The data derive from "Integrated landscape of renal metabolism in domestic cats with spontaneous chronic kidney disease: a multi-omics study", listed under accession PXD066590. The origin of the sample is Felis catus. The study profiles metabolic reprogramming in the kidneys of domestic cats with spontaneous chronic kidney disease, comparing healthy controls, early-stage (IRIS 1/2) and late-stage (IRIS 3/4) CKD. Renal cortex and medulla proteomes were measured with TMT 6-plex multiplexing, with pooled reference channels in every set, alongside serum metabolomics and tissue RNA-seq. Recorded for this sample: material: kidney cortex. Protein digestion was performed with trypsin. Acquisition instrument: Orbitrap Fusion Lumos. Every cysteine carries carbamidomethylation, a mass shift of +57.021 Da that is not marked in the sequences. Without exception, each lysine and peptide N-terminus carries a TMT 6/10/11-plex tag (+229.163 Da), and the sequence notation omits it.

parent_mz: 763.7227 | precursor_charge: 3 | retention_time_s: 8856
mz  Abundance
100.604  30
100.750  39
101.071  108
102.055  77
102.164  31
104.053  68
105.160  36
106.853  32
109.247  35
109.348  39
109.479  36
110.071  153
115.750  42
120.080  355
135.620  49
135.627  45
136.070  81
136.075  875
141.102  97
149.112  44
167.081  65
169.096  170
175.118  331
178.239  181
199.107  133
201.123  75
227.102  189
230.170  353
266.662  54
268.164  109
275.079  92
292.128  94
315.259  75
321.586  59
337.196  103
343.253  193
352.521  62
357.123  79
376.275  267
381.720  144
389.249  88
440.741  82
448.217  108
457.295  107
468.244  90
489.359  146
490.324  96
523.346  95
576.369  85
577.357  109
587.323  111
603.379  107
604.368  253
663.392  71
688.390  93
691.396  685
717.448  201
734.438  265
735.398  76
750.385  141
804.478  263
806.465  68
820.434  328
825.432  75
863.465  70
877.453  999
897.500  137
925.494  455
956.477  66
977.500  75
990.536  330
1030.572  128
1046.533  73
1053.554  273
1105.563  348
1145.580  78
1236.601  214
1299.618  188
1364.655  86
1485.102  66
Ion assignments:
Q immonium 101.071
M immonium 104.053
F immonium 120.080
Y immonium 136.075
y1 175.118
tag ion 230.170
int GGC 275.079
int YQ 292.128
a1 315.259
b1 343.253
y3 389.249
b2 490.324
b3 577.357
y5 603.379
b4 691.396
y7 820.434
y8 877.453
a6 897.500
b6 925.494
y9 990.536
b7 1053.554
y10 1105.563
y11 1236.601
b9 1299.618
y12 1364.655
Likeliest peptide: LFSNAYQMDLGGCITTLR (confident, 99%)
Precursor mass error: -1.5 ppm; Share of listed intensity explained: 56%; Backbone bonds with an ion: 13 of 17; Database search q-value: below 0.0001; Neutral mass: 2288.146 Da; Residues whose order the peaks leave open: A5-Y6, G12-C13, I14-T15, T16-L17